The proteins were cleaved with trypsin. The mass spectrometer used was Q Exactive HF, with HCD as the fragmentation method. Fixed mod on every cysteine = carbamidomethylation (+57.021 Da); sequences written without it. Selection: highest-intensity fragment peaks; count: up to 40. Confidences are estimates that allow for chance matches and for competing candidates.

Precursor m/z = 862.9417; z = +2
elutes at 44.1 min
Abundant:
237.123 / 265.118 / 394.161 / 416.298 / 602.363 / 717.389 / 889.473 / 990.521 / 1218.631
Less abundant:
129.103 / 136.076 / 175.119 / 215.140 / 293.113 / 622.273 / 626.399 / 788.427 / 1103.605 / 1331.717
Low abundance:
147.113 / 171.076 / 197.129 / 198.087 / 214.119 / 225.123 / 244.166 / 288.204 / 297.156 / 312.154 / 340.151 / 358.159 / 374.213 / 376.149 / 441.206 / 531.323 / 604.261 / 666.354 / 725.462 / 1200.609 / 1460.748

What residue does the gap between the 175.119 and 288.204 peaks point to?
The difference is 113.085, which corresponds to leucine or isoleucine (L/I), residue mass 113.084.

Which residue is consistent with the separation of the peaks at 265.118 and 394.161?
The gap is 129.043, which matches glutamate (E), residue mass 129.043.

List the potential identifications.
TYEIDLTTAN(deam)ADKLR 0.99

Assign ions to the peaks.
175.119 -> y1, 288.204 -> y2, 416.298 -> y3, 531.323 -> y4, 602.363 -> y5, 717.389 -> y6, 788.427 -> y7, 889.473 -> y8, 990.521 -> y9, 1103.605 -> y10, 1218.631 -> y11, 1331.717 -> y12, 1460.748 -> y13, 265.118 -> b2, 394.161 -> b3, 622.273 -> b5, 376.149 -> b3-H2O, 604.261 -> b5-H2O, 237.123 -> a2, 197.129 -> int. LT-H2O, 215.140 -> int. LT, 293.113 -> int. YE, 340.151 -> int. EID-H2O, 358.159 -> int. EID, 136.076 -> Imm-Y

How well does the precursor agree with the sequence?
The m/z should be 862.9387 in theory, so the error is +3.5 ppm.

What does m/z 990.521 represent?
The ion at m/z 990.521 is y9, corresponding to the last 9 residues (TTANADKLR), charge 1+.

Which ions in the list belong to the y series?
y1, y2, y3, y4, y5, y6, y7, y8, y9, y10, y11, y12 and y13.

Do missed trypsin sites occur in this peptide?
The count is 1, after K13.